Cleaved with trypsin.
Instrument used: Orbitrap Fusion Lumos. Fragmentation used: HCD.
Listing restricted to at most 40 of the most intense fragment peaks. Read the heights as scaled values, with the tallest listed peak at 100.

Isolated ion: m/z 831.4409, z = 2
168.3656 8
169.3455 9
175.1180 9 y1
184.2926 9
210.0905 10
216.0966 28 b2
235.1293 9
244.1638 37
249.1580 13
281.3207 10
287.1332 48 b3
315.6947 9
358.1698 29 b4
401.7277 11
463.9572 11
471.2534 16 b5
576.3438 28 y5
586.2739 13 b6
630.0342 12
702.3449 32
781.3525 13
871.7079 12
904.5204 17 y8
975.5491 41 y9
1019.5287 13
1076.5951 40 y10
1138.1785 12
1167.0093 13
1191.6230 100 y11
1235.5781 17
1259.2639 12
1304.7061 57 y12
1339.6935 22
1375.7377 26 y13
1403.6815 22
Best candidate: TNAALDTANTISSVKR
Confidence in the match: 99%
Competing matches: none in contention
Mods: none
Precursor error: -4.3 ppm
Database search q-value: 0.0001
Observed mass: 1660.867 Da
Residues whose order the peaks leave open: T1-N2, N9-I11, S12-K15